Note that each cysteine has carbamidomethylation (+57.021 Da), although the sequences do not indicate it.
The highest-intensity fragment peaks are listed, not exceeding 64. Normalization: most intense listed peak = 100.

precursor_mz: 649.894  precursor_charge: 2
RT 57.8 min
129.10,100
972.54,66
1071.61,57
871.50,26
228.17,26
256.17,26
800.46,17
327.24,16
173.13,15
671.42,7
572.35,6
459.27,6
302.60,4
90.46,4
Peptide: VKVTAEVIGNLR [99%]
Chemical formula: C57H103N17O17
Share of listed intensity explained: 60%
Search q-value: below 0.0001
Protein match: 50S ribosomal protein L21 (rplU, A0ACD4BAA8)
Measured neutral mass: 1297.773 Da
What each peak is: y4 = 459.27, y5 = 572.35, y6 = 671.42, y7 = 800.46, y8 = 871.50, y9 = 972.54, y10 = 1071.61, b2 = 228.17, b3 = 327.24

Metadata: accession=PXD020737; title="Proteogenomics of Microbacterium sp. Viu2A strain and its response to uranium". The sample under study is from Microbacterium sp. Shotgun proteomics of the bacterium Microbacterium sp. Viu2A exposed to 10 µM uranyl nitrate versus an unexposed control. Cells were sampled 30 min, 4 h and 24 h after exposure, and proteins were identified against a database derived from the strain's complete genome. Recorded for this sample: strain: Viu2A. The digesting enzyme was trypsin. Analysis was carried out on Q Exactive HF.